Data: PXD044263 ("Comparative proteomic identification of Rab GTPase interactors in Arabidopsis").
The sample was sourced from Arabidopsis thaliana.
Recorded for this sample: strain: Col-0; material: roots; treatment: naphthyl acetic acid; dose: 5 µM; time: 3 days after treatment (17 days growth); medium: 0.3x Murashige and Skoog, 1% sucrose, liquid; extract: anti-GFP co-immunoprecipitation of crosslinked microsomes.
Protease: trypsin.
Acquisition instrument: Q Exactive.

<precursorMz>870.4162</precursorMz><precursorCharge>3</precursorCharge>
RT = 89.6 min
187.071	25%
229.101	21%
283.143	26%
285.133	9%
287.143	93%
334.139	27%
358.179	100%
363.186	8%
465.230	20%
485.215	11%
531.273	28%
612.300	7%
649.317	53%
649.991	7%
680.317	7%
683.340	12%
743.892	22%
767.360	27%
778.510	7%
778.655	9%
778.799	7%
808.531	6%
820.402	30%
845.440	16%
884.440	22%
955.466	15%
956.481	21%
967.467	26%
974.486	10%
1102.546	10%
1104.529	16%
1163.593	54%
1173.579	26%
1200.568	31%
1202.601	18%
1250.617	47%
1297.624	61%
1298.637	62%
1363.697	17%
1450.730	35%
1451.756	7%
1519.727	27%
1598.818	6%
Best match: DAFYGSSGNLFSISPVFHAFSSSGK (probable)
Mods: none; Chemical formula: C120H169N29O37; Theoretical neutral mass: 2608.2234 Da; Intensity explained: 28%; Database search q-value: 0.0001; Order not shown by the fragments: D1-A2, Y4-F11, P15-V16, S21-K25
Interpreted peaks:
187.071	25% [b2]
229.101	21% [unknown]
283.143	26% [unknown]
285.133	9% [unknown]
287.143	93% [unknown]
334.139	27% [b3]
358.179	100% [unknown]
363.186	8% [unknown]
465.230	20% [y5]
485.215	11% [unknown]
531.273	28% [unknown]
612.300	7% [y6]
649.317	53% [unknown]
649.991	7% [unknown]
680.317	7% [unknown]
683.340	12% [y7]
743.892	22% [unknown]
767.360	27% [unknown]
778.510	7% [unknown]
778.655	9% [unknown]
778.799	7% [unknown]
808.531	6% [unknown]
820.402	30% [y8]
845.440	16% [unknown]
884.440	22% [unknown]
955.466	15% [unknown]
956.481	21% [unknown]
967.467	26% [y9]
974.486	10% [unknown]
1102.546	10% [unknown]
1104.529	16% [unknown]
1163.593	54% [y11]
1173.579	26% [unknown]
1200.568	31% [unknown]
1202.601	18% [unknown]
1250.617	47% [y12]
1297.624	61% [unknown]
1298.637	62% [unknown]
1363.697	17% [y13]
1450.730	35% [y14]
1451.756	7% [unknown]
1519.727	27% [unknown]
1598.818	6% [unknown]